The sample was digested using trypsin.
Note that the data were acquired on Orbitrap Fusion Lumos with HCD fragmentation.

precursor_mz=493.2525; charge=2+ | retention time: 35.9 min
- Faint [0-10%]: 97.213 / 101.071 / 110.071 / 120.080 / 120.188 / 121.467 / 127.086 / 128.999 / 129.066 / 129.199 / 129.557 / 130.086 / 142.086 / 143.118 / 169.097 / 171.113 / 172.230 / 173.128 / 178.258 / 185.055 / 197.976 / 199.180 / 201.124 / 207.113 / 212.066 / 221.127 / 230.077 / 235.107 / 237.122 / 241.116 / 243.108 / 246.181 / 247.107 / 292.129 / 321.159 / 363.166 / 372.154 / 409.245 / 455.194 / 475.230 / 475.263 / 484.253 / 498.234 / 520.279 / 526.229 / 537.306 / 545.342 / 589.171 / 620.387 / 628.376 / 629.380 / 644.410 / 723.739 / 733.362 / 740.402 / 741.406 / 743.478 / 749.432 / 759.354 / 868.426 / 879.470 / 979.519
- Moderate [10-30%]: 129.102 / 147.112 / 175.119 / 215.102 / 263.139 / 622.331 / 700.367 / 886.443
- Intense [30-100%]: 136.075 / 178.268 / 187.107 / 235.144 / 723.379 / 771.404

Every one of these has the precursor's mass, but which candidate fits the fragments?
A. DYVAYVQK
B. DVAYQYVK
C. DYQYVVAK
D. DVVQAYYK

Chosen: B (DVAYQYVK). Totals of matched b and y ions: 2 for A, 7 for B, 1 for C and 3 for D.

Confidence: high
Assigned peaks:
147.112 y1
246.181 y2
409.245 y3
537.306 y4
700.367 y5
771.404 y6
215.102 b2
129.102 y1-H2O
130.086 y1-NH3
520.279 y4-NH3
187.107 a2
484.253 parent-H2O++
363.166 int AYQ
455.194 int YQY
526.229 int AYQY
101.071 Imm-Q
136.075 Imm-Y
Probable co-eluting peptide: VYTFNSVR/2 at m/z 493.26, with y1 175.119, b2 263.139, y4 475.263, y5 622.331, y6 723.379, y7 886.443